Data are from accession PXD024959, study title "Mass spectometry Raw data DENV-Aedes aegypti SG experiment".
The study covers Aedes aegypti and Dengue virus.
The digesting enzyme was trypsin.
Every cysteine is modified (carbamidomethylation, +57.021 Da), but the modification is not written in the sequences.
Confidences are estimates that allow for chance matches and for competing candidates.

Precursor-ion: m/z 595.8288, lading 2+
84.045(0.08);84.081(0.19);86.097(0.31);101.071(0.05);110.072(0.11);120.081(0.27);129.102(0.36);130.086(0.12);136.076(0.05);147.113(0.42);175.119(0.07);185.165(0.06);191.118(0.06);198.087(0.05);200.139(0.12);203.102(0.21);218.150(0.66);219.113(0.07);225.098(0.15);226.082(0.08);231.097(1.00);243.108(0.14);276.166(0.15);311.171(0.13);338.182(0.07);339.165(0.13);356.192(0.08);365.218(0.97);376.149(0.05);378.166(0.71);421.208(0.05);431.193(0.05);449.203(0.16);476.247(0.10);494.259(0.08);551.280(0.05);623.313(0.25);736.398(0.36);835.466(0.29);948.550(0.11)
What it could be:
1. QNIVIFAETR [confident]
Modifications: none | Monoisotopic mass: 1189.6455 Da | Mass error: -2.1 ppm | Intensity explained: 34% | Measured neutral mass: 1189.643 Da | Order taken from the database: Q1-N2, A7-E8
Labelled peaks: immonium E-H2O at 84.05, immonium L/I at 86.10, a1+ at 101.07, immonium F at 120.08, y1+ at 175.12, b2-H2O+ at 225.10, b2-NH3+ at 226.08, b2+ at 243.11, y2+ at 276.17, b3-H2O+ at 338.18, b3-NH3+ at 339.17, b3+ at 356.19, internal FAET at 449.20, y4+ at 476.25, y5+ at 623.31, y6+ at 736.40, y7+ at 835.47, y8+ at 948.55